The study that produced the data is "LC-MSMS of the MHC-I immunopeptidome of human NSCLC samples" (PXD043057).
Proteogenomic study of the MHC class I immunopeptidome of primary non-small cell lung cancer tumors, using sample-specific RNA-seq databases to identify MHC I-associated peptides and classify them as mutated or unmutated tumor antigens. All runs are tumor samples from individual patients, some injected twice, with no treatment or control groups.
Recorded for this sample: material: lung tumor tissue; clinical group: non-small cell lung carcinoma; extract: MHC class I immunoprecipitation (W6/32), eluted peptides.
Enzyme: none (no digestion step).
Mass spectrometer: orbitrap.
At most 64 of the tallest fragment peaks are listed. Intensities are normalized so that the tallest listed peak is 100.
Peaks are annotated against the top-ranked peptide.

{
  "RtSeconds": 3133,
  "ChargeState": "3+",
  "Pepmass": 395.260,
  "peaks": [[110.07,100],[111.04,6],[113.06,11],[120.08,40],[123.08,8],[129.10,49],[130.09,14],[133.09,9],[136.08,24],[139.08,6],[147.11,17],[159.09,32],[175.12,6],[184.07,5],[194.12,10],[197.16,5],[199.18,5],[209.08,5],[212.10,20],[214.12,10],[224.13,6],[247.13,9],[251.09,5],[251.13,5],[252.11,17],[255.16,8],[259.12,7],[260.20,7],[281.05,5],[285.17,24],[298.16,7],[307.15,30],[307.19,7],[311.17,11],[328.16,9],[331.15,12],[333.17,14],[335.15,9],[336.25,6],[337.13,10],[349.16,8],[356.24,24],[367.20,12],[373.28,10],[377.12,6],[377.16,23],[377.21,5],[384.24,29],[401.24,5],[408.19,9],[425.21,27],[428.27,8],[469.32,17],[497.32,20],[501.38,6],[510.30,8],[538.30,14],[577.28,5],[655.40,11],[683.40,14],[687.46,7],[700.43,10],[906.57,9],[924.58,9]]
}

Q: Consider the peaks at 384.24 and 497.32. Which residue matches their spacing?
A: They sit 113.08 apart, and that matches leucine or isoleucine (L/I) (residue mass 113.08).

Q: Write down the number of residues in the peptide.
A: Residue count: 9.

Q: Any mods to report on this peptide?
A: No, there is none to report.

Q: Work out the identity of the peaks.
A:
- 129.10: y1-H2O
- 159.09: imm(W)
- 384.24: b3
- 356.24: a3
- 285.17: b2
- 497.32: b4
- 469.32: a4
- 147.11: y1
- 683.40: b5
- 130.09: y1-NH3
- 655.40: a5
- 373.28: y3
- 924.58: b7
- 906.57: b7-H2O
- 428.27: internal LWK
- 260.20: y2
- 687.46: y5
- 501.38: y4

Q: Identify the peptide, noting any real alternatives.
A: RQVLWKLLK
Probability correct: 99%

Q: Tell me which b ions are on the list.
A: b2, b3, b4, b5 and b7.